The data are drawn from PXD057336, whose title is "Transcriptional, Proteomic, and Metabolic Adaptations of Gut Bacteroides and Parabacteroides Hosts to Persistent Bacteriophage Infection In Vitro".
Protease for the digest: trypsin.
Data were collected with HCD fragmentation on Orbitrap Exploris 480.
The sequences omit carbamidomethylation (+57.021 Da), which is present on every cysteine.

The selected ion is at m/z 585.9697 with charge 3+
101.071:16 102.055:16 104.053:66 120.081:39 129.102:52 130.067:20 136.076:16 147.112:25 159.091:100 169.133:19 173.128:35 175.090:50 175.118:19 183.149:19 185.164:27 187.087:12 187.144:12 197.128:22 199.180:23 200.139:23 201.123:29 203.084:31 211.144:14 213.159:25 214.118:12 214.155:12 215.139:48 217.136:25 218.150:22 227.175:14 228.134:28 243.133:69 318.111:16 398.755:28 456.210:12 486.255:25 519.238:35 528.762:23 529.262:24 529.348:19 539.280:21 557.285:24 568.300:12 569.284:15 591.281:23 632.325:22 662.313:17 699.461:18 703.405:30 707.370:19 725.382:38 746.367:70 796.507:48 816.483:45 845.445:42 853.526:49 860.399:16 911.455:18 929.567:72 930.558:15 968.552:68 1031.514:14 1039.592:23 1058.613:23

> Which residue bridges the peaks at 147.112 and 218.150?
Here the gap is 71.038, a match for alanine (A) with its residue mass of 71.037.

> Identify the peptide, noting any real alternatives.
QLTVDPAWVNLADDAK (0.99)

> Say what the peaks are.
a1 (101.071); y1-H2O (129.102); y1 (147.112); immonium W (159.091); y2-H2O (200.139); y2-NH3 (201.123); a2 (214.155); y2 (218.150); y5 (519.238); b5-H2O (539.280); y6 (632.325); b7-H2O (707.370); b7 (725.382); y7 (746.367); b8 (911.455); y9 (1031.514)
Likely co-fragmented peptide: MADGPLGGLLAR [z=2] - y1 (175.118); b2 (203.084); b3 (318.111); y5 (529.348); y8 (796.507); y9 (853.526); y10 (968.552); y11 (1039.592)